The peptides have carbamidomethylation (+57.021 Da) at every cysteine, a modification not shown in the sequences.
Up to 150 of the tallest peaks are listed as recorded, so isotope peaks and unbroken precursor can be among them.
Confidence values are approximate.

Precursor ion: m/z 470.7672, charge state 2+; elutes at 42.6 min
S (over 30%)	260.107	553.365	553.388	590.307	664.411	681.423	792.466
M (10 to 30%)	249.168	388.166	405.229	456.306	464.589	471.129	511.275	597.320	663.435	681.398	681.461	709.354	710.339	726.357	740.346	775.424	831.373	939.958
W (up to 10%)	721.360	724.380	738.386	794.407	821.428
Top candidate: MQQPPVLK
Est. probability: 0.90
Modifications: none | Formula: C42H73N11O11S | Calculated monoisotopic mass: 939.5212 Da | Precursor error: -1.4 ppm | Bond coverage: 4 of 7 | Source protein: V-ral simian leukemia viral oncogene B (Ras GTP binding protein) (D915_002776, A0A4E0RVJ0) | Protein positions: 1-8 | Protein's organism: Fasciola hepatica | Neutral mass: 939.520 Da
Explained peaks: 456.306 = y4; 553.365 = y5; 681.423 = y6; 260.107 = b2; 388.166 = b3; 794.407 = b7; 664.411 = y6-NH3; 792.466 = y7-NH3

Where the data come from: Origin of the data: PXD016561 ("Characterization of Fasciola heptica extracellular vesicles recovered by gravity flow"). Source organism: Fasciola hepatica. Sample details: material: extracellular vesicles from excretory-secretory products; time: adult stage, 5 h culture; extract: gravity flow dialysis isolation. Enzyme: trypsin.